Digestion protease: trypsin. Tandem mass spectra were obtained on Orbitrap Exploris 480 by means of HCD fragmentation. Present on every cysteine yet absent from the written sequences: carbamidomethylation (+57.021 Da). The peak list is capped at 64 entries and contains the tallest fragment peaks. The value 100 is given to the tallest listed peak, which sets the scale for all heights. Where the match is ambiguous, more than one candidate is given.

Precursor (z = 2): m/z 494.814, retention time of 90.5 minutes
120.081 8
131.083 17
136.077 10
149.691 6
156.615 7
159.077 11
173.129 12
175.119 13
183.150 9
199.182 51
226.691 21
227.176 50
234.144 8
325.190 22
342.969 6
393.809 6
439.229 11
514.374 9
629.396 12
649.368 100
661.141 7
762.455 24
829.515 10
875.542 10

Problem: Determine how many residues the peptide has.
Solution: It has 8 residues.

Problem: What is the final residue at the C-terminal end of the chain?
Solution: The residue is arginine (R).

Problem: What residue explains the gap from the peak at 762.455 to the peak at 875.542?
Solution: Difference 113.087, in line with leucine or isoleucine (L/I) (residue mass 113.084).

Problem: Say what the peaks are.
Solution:
mz,ion
175.119,y1
439.229,y3
649.368,y5
325.190,y5++
762.455,y6
875.542,y7
227.176,b2
199.182,a2
136.077,imm. Y

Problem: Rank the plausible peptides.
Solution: {"LLLPITYR": "99%"}

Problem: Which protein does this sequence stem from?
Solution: Coiled-coil domain-containing protein 106 (CCDC106, Q9BWC9), residues 270 to 277.

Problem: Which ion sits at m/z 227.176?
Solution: mz=227.176; ion=b2; description=the first 2 residues (LL), charge 1+